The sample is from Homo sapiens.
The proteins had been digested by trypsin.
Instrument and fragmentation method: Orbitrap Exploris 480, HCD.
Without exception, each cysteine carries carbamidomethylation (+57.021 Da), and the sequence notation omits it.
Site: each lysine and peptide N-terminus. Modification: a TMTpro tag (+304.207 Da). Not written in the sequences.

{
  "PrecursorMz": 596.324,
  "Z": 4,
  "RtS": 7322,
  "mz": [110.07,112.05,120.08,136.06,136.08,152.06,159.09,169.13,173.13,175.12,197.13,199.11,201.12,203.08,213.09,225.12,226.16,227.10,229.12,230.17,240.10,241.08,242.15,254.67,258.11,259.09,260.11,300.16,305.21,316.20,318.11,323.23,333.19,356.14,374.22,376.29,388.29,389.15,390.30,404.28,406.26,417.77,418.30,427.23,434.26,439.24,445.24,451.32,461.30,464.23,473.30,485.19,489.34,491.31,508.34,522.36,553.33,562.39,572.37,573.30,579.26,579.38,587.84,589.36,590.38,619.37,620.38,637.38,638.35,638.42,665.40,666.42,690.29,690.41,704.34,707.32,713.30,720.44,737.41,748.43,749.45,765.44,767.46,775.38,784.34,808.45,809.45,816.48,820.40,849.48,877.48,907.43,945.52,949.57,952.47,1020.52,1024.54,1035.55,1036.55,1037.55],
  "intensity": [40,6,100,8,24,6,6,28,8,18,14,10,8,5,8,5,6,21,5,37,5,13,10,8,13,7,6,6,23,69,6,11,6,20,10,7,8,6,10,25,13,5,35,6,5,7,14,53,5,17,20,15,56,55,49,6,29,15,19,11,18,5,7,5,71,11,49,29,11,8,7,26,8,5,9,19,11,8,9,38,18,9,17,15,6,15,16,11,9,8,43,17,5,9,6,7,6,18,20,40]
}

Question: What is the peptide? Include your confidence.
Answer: VSVPEEELDAMLQEGK
P(correct): 0.99

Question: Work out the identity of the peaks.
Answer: y1++ 226.16, y2++ 254.67, LDA internal 300.16, cleaved tag 305.21, DAM internal 318.11, PEE internal 356.14, y4-H2O++ 374.22, a1 376.29, b1 404.28, y1 451.32, b2-H2O 473.30, PEEE internal 485.19, b2 491.31, y2 508.34, a3 562.39, b3-H2O 572.37, b3 590.38, y3-H2O 619.37, y3 637.38, PEEELD internal 713.30, y4 765.44, b5 816.48, b6 945.52

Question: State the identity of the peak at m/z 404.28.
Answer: The ion b1 accounts for m/z 404.28: the first residue (V), charge 1+.

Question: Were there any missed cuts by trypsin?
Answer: No site was missed.